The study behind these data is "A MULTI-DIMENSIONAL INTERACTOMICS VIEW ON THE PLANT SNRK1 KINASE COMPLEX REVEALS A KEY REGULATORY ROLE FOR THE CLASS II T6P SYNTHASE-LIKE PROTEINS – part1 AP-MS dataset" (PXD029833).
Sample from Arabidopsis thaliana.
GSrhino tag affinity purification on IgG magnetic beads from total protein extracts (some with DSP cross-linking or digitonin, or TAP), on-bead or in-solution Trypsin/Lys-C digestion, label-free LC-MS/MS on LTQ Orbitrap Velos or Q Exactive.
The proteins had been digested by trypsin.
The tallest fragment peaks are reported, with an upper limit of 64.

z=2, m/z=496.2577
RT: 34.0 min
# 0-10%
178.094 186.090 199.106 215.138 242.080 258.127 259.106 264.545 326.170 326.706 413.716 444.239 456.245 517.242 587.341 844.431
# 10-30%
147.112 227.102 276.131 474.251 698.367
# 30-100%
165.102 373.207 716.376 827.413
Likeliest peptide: FQELTPEK (0.99)
PTMs: none; Precursor error: -1.4 ppm; Explained intensity: 83%; Precursor neutral mass: 990.501 Da
Fragment matches: 147.112 (y1), 199.106 (int. TP), 215.138 (int. LT), 227.102 (int. PE), 258.127 (b2-H2O), 259.106 (b2-NH3), 276.131 (b2), 373.207 (y3), 413.716 (y7-H2O 2+), 456.245 (y4-H2O), 474.251 (y4), 587.341 (y5), 698.367 (y6-H2O), 716.376 (y6), 827.413 (y7-NH3), 844.431 (y7)